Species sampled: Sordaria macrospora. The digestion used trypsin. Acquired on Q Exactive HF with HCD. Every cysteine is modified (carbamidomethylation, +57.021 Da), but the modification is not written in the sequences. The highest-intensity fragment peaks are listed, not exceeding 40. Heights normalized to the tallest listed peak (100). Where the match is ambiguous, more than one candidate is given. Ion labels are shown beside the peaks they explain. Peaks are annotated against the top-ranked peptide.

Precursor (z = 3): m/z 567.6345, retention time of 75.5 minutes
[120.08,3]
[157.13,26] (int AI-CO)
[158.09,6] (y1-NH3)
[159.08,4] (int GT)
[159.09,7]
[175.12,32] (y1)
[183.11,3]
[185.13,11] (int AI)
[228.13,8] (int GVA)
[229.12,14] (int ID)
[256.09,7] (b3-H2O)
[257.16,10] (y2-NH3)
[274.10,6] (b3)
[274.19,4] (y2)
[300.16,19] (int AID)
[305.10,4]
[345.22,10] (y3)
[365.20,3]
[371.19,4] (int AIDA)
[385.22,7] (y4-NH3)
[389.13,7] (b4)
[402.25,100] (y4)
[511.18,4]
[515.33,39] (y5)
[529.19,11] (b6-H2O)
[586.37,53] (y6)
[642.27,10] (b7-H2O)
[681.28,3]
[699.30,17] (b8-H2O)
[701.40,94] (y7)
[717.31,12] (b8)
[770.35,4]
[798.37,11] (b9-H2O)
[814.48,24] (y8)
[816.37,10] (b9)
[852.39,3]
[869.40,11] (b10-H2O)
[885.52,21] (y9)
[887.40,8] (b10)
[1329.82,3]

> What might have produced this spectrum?
N[Deamidated]GTDGTLGVAIDAIGAVR, 99%

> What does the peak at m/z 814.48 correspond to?
The peak at m/z 814.48 is y8: the last 8 residues (IDAIGAVR), charge 1+.

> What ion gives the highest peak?
m/z 402.25, ion y4, the last 4 residues (GAVR), charge 1+.

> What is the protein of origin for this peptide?
Phospho-2-dehydro-3-deoxyheptonate aldolase (SMACR_08477, A0A8S8ZI64), residues 202 to 219.

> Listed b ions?
b3, b4, b8, b9 and b10.